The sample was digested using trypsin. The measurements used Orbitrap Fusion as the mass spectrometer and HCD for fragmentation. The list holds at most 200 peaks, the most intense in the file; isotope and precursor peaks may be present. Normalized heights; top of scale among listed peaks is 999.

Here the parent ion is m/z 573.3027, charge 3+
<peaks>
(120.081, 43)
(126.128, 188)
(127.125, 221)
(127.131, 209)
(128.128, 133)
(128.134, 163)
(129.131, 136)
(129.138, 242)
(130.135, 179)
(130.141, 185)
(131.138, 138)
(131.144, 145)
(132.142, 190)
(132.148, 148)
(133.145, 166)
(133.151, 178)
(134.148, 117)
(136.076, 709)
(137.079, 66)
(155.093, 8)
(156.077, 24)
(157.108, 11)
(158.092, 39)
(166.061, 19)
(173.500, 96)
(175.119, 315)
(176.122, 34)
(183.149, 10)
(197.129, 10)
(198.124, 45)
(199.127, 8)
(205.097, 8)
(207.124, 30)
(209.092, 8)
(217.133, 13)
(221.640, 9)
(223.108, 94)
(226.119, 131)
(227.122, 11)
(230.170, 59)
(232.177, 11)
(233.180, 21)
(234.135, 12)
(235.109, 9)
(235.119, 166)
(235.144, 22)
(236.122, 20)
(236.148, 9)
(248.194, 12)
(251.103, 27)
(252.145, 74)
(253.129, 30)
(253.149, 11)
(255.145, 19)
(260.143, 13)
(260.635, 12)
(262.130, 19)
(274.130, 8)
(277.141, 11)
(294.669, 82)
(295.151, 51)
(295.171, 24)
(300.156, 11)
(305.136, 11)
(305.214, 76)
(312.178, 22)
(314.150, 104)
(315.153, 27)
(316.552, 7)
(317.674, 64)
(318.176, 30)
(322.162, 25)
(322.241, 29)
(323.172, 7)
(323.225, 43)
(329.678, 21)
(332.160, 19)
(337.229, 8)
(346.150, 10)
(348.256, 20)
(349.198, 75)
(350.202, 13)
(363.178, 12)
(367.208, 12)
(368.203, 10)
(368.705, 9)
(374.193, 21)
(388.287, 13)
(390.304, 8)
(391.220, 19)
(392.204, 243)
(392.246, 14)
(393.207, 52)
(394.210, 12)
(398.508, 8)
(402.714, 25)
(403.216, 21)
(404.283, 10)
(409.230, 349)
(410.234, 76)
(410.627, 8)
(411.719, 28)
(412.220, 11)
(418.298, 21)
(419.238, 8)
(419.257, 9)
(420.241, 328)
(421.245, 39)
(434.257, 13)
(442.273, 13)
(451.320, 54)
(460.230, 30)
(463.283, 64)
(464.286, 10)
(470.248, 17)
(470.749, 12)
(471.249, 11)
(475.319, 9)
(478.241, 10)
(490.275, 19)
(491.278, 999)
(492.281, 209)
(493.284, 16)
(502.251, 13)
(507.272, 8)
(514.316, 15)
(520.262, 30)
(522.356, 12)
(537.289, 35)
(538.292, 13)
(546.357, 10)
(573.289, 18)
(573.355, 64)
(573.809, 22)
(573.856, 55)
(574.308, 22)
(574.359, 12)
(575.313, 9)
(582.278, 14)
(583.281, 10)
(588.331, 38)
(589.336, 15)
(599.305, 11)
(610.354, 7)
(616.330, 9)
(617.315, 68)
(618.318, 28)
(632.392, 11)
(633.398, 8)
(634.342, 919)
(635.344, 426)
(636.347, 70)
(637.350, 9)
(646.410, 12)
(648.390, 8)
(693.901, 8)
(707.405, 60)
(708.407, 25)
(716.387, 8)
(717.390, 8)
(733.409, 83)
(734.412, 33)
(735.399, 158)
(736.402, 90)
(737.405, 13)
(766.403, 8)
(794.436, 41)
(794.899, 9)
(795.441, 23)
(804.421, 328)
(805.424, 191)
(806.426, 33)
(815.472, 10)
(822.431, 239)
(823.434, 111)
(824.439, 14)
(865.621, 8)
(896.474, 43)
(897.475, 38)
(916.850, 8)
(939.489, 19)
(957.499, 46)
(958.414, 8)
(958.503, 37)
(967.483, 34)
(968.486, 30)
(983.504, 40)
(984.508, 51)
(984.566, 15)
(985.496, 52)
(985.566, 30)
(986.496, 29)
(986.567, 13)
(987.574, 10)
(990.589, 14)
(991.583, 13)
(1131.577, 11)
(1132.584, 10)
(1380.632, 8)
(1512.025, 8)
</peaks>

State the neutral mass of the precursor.
(m/z − 1.00728) × 3 = 1716.886 Da.

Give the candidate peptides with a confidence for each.
(tmtpro)-DAPFSYVPQPHR
How sure: high, 99%

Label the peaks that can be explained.
  120.081 immonium F
  126.128 reporter
  127.125 reporter
  127.131 reporter
  128.128 reporter
  128.134 reporter
  129.131 reporter
  129.138 reporter
  130.135 reporter
  130.141 reporter
  131.138 reporter
  131.144 reporter
  132.142 reporter
  132.148 reporter
  133.145 reporter
  133.151 reporter
  134.148 reporter
  136.076 immonium Y
  137.079 immonium Y isotope
  157.108 y1-H2O
  158.092 y1-NH3
  175.119 y1
  176.122 y1 isotope
  197.129 internal VP
  198.124 internal PQ-CO
  199.127 internal PQ-CO isotope
  207.124 internal PH-CO
  223.108 internal SY-CO
  226.119 internal PQ
  227.122 internal PQ isotope
  235.109 internal FS
  235.119 internal PH
  236.122 internal PH isotope
  251.103 internal SY
  260.635 y4-NH3 2+
  295.151 y2-NH3
  305.214 intact tag
  312.178 y2
  314.150 internal PFS-H2O
  315.153 internal PFS-H2O isotope
  317.674 y5 2+
  318.176 y5 2+ isotope
  323.172 internal PQP
  332.160 internal PFS
  363.178 internal QPH
  367.208 y6 2+
  391.220 y3-H2O
  392.204 y3-NH3
  392.246 a1
  393.207 y3-NH3 isotope
  394.210 y3-NH3 2nd isotope
  409.230 y3
  410.234 y3 isotope
  420.241 b1
  421.245 b1 isotope
  460.230 internal PQPH
  463.283 a2
  464.286 a2 isotope
  491.278 b2
  492.281 b2 isotope
  493.284 b2 2nd isotope
  520.262 y4-NH3
  537.289 y4
  538.292 y4 isotope
  588.331 b3
  589.336 b3 isotope
  617.315 y5-NH3
  618.318 y5-NH3 isotope
  634.342 y5
  635.344 y5 isotope
  636.347 y5 2nd isotope
  637.350 y5 3rd isotope
  707.405 a4
  708.407 a4 isotope
  716.387 y6-NH3
  717.390 b4-H2O
  733.409 y6
  734.412 y6 isotope
  735.399 b4
  736.402 b4 isotope
  737.405 b4 2nd isotope
  794.436 a5
  795.441 a5 isotope
  804.421 b5-H2O
  805.424 b5-H2O isotope
  806.426 b5-H2O 2nd isotope
  822.431 b5
  823.434 b5 isotope
  824.439 b5 2nd isotope
  896.474 y7
  897.475 y7 isotope
  957.499 a6
  958.503 a6 isotope
  967.483 b6-H2O
  968.486 b6-H2O isotope
  983.504 y8
  985.496 b6
  986.496 b6 isotope

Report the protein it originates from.
Cadherin-15 (Cdh15, Q75NI5), residues 692 to 703.

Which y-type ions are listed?
y1, y2, y3, y4, y5, y6, y7 and y8.

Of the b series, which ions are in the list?
b1, b2, b3, b4, b5 and b6.

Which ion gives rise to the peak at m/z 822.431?
m/z 822.431 = b5; the first 5 residues (DAPFS), charge 1+.